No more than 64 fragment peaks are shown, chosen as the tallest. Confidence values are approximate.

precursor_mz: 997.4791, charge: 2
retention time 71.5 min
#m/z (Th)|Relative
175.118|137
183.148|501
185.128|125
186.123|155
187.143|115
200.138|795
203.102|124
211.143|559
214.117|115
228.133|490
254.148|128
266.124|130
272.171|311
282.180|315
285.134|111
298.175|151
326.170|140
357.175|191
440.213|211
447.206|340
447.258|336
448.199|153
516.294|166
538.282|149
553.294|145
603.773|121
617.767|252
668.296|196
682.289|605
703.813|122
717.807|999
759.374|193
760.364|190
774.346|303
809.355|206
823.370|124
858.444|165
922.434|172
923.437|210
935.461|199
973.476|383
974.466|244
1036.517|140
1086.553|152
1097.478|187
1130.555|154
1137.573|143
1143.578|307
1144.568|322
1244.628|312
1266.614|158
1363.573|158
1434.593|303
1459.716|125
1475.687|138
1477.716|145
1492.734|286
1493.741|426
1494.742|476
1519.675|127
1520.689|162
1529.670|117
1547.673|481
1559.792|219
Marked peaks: 186.123 (b2+); 282.180 (int ALP); 447.258 (y4+); 617.767 (b11++); 682.289 (b12++); 717.807 (b13++); 774.346 (b14++); 1097.478 (b10+); 1363.573 (b12+); 1434.593 (b13+); 1529.670 (b14-H2O+); 1547.673 (b14+)
Top candidate: KGETFSC(cam)MVGHEALPLAF 70%

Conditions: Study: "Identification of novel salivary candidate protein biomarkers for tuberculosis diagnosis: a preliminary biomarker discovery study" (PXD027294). The specimen is from Homo sapiens. Salivary proteins methanol/chloroform precipitated, FASP trypsin digestion, C18 desalting; nanoLC C18 (60 min 6-40% acetonitrile gradient) on Q Exactive Orbitrap, top-10 data-dependent acquisition, positive mode. Recorded for this sample: material: saliva. The digestion used trypsin. These are HCD spectra acquired on Q Exactive.